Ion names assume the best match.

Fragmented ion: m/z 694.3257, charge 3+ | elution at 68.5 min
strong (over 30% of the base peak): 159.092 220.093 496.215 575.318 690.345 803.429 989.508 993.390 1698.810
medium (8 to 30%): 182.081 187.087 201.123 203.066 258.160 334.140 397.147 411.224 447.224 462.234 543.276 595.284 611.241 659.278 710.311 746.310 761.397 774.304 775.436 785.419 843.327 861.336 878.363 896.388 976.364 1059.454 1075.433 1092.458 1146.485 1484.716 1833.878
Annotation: 220.093 y2 +SN; 878.363 y8; 993.390 y9 +D; 1092.458 y10 +V; 543.276 b5; 690.345 b6 +F; 803.429 b7 +I; 989.508 b8 +W; 1484.716 b13; 1698.810 b15 +VD; 203.066 y2-NH3; 861.336 y8-NH3; 976.364 y9-NH3; 1075.433 y10-NH3; 785.419 b7-H2O; 201.123 a2; 775.436 a7; 334.140 int. GEF; 397.147 int. DGSH; 447.224 int. GEFI; 462.234 int. KGEF; 159.092 immonium W
Rank 1: DLKGEFIWVDGSHVDYSN
ID confidence: confident, 99%
Modified residues: none | Chemical formula: C94H133N23O31 | Error: +0.7 ppm | Matched intensity: 70% | Backbone bonds with an ion: 9 of 17 | Protein match: Low affinity immunoglobulin epsilon Fc receptor (FCER2, P06734) | Protein's organism: Homo sapiens | Precursor neutral mass: 2079.955 Da

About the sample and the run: The study's record names Homo sapiens and Human immunodeficiency virus 1. The sample: strain: CD4.221-C*12:02; material: B lymphoblastoid cells; treatment: HIV-1 NL4-3 PolV472A infection; genotype: virus Pol V472A mutant; time: 3 days post infection; extract: HLA class I peptides (W6/32 immunoprecipitation); fraction: even fraction pool. No protease digestion was performed before the peptides were measured. Instrument used: Q Exactive HF.